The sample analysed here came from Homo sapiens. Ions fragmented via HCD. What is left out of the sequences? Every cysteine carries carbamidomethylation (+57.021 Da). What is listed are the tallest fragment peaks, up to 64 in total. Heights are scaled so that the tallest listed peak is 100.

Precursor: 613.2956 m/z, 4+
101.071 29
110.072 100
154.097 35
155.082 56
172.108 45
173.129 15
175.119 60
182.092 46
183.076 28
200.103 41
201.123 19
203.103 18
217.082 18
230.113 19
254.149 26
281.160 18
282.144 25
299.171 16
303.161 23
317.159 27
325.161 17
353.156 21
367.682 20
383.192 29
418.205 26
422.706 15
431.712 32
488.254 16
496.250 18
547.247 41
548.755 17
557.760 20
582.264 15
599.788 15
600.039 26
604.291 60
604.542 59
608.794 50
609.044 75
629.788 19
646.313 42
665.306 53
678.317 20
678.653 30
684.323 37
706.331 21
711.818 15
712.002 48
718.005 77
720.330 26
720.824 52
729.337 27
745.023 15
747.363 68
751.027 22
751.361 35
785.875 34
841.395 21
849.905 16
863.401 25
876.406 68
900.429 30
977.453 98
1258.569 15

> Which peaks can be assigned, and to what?
101.071 [a1] | 110.072 [Imm-H] | 172.108 [a2] | 173.129 [internal-VT-CO] | 175.119 [y1] | 182.092 [b2-H2O] | 183.076 [b2-NH3] | 200.103 [b2] | 201.123 [internal-VT] | 230.113 [internal-TQ] | 281.160 [b3-H2O] | 282.144 [b3-NH3] | 299.171 [b3] | 317.159 [b7-H2O^2] | 353.156 [internal-TGGH] | 367.682 [b8-H2O^2] | 383.192 [b4-NH3] | 418.205 [y3] | 431.712 [b9-H2O^2] | 488.254 [b10-H2O^2] | 496.250 [b6-H2O] | 547.247 [y4] | 548.755 [y9-H2O^2] | 557.760 [y9^2] | 608.794 [parent-H2O^4] | 609.044 [parent-NH3^4] | 629.788 [y11^2] | 646.313 [y5] | 665.306 [y12^2] | 684.323 [y19^3] | 718.005 [y20^3] | 720.330 [y13-H2O^2] | 720.824 [y13-NH3^2] | 729.337 [y13^2] | 747.363 [y6] | 751.027 [y21^3] | 751.361 [y21^3 M+1] | 785.875 [y14^2] | 841.395 [y15-NH3^2] | 849.905 [y15^2] | 863.401 [b9-NH3] | 876.406 [y7] | 900.429 [y16^2] | 977.453 [y8] | 1258.569 [y11]

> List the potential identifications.
* QAVTGGHTQIQAGSHTETVEQDR, 0.99